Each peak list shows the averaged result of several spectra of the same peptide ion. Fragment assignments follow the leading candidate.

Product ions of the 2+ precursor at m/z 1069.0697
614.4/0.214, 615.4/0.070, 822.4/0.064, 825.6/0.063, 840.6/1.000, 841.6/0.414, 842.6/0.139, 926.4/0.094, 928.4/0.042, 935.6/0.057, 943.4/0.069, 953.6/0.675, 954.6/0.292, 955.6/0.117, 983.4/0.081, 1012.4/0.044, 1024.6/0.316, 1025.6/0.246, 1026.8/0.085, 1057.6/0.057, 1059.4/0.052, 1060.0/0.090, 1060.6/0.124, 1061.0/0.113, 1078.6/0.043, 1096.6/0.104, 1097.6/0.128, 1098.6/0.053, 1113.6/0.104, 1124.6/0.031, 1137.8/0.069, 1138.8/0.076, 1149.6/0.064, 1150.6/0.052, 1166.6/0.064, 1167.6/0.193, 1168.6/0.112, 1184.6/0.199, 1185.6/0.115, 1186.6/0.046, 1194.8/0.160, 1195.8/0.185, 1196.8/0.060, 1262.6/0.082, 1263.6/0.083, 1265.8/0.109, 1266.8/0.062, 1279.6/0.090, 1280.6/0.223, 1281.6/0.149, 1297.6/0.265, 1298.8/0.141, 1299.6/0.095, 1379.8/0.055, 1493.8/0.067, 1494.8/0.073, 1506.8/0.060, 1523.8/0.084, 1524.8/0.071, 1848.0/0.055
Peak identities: {"y6": 614.4, "y8 +PE": 840.6, "y9 +L": 953.6, "y10 +A": 1024.6, "y11 +L": 1137.8, "y12 +G": 1194.8, "y13 +A": 1265.8, "y14 +N": 1379.8, "y15 +N": 1493.8, "b9": 943.4, "b11 +GL": 1113.6, "b12 +A": 1184.6, "b13 +L": 1297.6, "b15 +PE": 1523.8, "y9-H2O": 935.6, "y18-H2O": 1848.0, "b9-NH3": 926.4, "b10-NH3": 983.4, "b11-NH3": 1096.6, "b12-H2O": 1166.6, "b12-NH3": 1167.6, "b13-H2O": 1279.6, "b13-NH3": 1280.6, "b15-NH3": 1506.8, "p-H2O++": 1060.0, "y6 13C": 615.4, "y8 13C": 841.6, "y9 13C": 954.6, "y10 13C": 1025.6, "b12-NH3 13C": 1168.6, "b12 13C": 1185.6, "y13 13C": 1266.8, "b13-NH3 13C": 1281.6, "y15 13C": 1494.8, "b15 13C": 1524.8}
Putative IDs:
  GVDVC[+57.0215]INNAGLALPEPLLSGK, very likely, 90%
Elemental formula: C93H157N25O30S
Calculated mass: 2136.1249 Da
Intensity explained: 75%
Cleavages seen: 9 of 20
Residues whose order the peaks leave open: G1-I6, P14-E15, P16-K21

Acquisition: Sample origin: Danio rerio. Dissociation method: CID. Fragment masses are of low resolution, good to about 0.5 m/z.